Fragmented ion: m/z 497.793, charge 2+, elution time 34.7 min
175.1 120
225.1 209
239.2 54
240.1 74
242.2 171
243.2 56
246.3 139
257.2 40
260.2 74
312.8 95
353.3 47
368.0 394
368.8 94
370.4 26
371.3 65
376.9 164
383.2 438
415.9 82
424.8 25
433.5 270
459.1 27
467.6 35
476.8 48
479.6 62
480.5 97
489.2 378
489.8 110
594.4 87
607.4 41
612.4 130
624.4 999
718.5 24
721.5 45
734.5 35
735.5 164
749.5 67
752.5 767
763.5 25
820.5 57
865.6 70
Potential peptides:
1) (+42.01)-SIQKIHAR	99%
Mods: acetylation on the N-terminus
Molecular formula: C43H75N15O12
Matched intensity: 75%
Bonds covered: 6 of 7
Protein match: Beta-enolase (ENO3, A0ABM5EJR9)
Position in protein: 2-9
Protein's organism: Pogona vitticeps
Observed mass: 993.571 Da
Order not fixed by the main ion series: K4-I5
Peaks accounted for:
- y1, 175.1
- b2-H2O, 225.1
- b2, 243.2
- y2, 246.3
- y5++, 312.8
- b3-H2O, 353.3
- b3, 371.3
- y6++, 376.9
- y3, 383.2
- y7++, 433.5
- precursor-H2O++, 489.2
- b5-H2O, 594.4
- y5-NH3, 607.4
- b5, 612.4
- y5, 624.4
- a6, 721.5
- y6-H2O, 734.5
- y6-NH3, 735.5
- b6, 749.5
- y6, 752.5
- b7, 820.5
- y7, 865.6

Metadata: This one is from Pogona vitticeps. Enzyme: trypsin. The peptides were measured on Orbitrap Fusion Lumos. Fragment tolerance: 0.5 m/z.